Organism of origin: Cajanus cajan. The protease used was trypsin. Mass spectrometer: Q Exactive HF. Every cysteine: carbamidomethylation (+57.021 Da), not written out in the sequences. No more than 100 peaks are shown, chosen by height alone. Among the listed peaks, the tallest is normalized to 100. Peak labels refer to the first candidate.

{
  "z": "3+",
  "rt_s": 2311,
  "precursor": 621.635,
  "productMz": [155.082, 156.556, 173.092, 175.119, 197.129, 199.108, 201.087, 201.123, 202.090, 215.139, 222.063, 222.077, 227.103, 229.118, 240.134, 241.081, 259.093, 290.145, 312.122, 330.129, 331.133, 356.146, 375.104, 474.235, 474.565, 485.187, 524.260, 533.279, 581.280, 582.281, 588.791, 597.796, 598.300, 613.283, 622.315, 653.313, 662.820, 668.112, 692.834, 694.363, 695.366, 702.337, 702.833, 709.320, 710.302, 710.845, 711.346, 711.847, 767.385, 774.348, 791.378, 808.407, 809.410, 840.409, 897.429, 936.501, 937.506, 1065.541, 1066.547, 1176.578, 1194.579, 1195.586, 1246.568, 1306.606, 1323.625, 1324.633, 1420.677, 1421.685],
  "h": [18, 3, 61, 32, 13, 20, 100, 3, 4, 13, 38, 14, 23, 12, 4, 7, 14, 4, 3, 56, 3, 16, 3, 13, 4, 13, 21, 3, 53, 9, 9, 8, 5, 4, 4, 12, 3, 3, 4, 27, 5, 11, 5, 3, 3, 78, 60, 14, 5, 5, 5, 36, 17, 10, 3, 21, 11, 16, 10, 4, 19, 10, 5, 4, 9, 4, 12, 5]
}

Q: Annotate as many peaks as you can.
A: 175.12 [y1 +R]; 290.15 [y2 +D]; 524.26 [y4 +PH]; 581.28 [y5 +G]; 694.36 [y6 +L]; 808.41 [y7 +N]; 936.50 [y8 +K]; 1065.54 [y9 +E]; 533.28 [y9²⁺]; 1194.58 [y10 +E]; 597.80 [y10²⁺]; 1323.63 [y11 +E]; 1420.68 [y12 +P]; 710.85 [y12²⁺]; 767.39 [y13²⁺ +I]; 201.09 [b2 +AE]; 330.13 [b3 +E]; 791.38 [y7-NH3]; 1176.58 [y10-H2O]; 588.79 [y10-H2O²⁺]; 1306.61 [y11-NH3]; 653.31 [y11-H2O²⁺]; 702.34 [y12-NH3²⁺]; 312.12 [b3-H2O]; 173.09 [a2]; 155.08 [internal GP]; 199.11 [internal PE-CO]; 227.10 [internal PE]; 241.08 [internal EE-H2O]; 259.09 [internal EE]; 356.15 [internal PEE]; 485.19 [internal PEEE]; 613.28 [internal PEEEK]; 202.09 [b2+i]; 331.13 [b3+i]; 582.28 [y5+i]; 598.30 [y10²⁺+i]; 695.37 [y6+i]; 702.83 [y12-NH3²⁺+i]; 711.35 [y12²⁺+i]; 711.85 [y12²⁺+2i]; 809.41 [y7+i]; 937.51 [y8+i]; 1066.55 [y9+i]; 1195.59 [y10+i]; 1324.63 [y11+i]; 1421.69 [y12+i]

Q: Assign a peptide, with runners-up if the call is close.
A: AEEIPEEEKNLGPHDR
ID confidence: 0.99
Other candidates: none in contention

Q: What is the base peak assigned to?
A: At m/z 201.087 the ion is b2, which denotes the first 2 residues (AE), charge 1+.

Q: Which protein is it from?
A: ubiquitinyl hydrolase 1 (KK1_042247, A0A151R298), residues 126 to 141.

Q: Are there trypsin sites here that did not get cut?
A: The count is 1, after K9.